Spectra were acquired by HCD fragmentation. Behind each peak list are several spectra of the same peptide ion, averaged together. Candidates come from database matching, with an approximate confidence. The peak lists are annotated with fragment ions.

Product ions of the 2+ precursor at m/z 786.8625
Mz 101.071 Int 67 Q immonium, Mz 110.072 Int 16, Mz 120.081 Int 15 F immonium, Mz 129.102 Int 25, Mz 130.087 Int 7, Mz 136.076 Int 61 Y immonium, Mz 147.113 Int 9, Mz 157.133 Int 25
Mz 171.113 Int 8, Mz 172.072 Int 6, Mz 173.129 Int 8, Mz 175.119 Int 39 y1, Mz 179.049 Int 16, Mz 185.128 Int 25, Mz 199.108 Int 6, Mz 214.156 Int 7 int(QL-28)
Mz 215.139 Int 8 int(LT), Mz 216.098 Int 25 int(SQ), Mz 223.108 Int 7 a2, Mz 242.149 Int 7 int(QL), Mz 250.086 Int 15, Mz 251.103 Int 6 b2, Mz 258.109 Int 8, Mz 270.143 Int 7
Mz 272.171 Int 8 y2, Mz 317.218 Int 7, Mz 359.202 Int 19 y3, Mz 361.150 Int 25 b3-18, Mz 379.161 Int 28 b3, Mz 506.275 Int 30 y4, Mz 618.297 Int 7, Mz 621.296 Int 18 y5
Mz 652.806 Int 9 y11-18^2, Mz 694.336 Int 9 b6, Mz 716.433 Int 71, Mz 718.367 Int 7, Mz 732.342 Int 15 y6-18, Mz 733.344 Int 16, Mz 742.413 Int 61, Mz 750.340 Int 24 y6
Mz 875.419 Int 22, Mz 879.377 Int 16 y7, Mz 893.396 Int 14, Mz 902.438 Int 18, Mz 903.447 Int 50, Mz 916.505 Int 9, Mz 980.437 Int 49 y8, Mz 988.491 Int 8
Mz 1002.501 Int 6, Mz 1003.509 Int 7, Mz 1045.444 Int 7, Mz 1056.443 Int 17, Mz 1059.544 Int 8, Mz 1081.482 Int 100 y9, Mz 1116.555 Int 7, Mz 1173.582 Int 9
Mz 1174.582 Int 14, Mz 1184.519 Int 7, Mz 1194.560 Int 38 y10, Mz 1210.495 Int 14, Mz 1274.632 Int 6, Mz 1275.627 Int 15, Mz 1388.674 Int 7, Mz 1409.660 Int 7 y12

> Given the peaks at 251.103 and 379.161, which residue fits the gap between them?
They sit 128.058 apart, and that matches glutamine (Q) (residue mass 128.059).

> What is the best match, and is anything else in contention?
YSQLTTEEDFSPR, probability 99%

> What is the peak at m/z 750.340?
The signal at m/z 750.340 corresponds to y6, namely the last 6 residues (EDFSPR), charge 1+.

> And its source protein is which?
Epoxyqueuosine reductase (queG, P39288), residues 258 to 270.

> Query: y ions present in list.
y1, y2, y3, y4, y5, y6, y7, y8, y9, y10 and y12.